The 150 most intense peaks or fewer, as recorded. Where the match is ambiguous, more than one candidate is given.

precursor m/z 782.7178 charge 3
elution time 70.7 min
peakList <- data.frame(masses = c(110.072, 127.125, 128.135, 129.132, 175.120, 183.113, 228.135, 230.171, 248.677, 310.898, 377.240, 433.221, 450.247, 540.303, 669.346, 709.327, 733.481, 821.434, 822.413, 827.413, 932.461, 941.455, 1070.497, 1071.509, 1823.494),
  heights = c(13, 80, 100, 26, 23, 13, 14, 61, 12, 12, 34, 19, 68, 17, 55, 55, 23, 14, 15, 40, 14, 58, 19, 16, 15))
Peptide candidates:
- [TMT6plex]-FYETGNEVNLQISGDFGAR (99%)
PTMs: a TMT 6/10/11-plex tag on the N-terminus
Chemical formula: C101[13C]4H157N26[15N]O34
Calculated mass: 2345.1491 Da
Share of listed intensity explained: 87%
Bond coverage: 10 of 18
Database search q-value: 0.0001
Protein match: Complement C3a, tandem duplicate 3 (c3a.3, F1QX13)
Protein positions: 571-589
Matched peaks: 175.120 y1, 450.247 y4, 709.327 y7, 822.413 y8, 377.240 b1, 540.303 b2, 669.346 b3, 827.413 b5, 941.455 b6, 1070.497 b7, 433.221 y4-NH3, 932.461 y9-H2O, 228.135 internal NL, 230.171 intact tag, 127.125 tag reporter, 128.135 tag reporter, 129.132 tag reporter, 1071.509 b7 iso1

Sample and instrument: The biological material was derived from Danio rerio. Experimental condition: material: liver; time: 21 days exposure. Digested with trypsin. These spectra were measured on Q Exactive.